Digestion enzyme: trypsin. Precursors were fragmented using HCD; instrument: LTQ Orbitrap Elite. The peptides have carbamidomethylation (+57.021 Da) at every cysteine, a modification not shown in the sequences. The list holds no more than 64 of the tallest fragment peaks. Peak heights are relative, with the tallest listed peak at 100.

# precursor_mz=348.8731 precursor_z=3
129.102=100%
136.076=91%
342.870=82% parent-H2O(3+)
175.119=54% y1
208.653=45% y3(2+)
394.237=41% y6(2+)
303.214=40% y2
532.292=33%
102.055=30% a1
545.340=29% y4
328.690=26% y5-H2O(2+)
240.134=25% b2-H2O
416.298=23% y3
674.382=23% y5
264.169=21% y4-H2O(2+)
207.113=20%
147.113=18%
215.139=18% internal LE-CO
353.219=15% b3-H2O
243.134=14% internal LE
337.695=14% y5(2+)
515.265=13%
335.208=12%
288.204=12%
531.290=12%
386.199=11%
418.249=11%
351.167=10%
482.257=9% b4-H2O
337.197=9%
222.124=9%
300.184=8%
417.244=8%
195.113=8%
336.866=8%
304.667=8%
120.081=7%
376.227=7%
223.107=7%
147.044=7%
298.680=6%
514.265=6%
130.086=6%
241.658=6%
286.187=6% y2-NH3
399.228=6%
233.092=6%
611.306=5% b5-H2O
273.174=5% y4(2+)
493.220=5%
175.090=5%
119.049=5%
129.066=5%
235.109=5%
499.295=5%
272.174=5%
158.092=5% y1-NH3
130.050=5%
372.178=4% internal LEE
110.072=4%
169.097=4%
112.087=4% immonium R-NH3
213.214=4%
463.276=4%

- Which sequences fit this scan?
  EKLEELKR (prob. 99%)

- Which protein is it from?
  Putative RNA-binding protein Luc7-like 2 (LUC7L2, Q9Y383), residues 223 to 230.

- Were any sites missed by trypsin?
  The sequence shows 2: after K2 and K7.

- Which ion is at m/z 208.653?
  m/z 208.653 represents y3(2+), namely the last 3 residues (LKR), charge 2+.

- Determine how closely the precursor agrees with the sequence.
  Against the calculated m/z of 348.8731, the error is 0.0 ppm.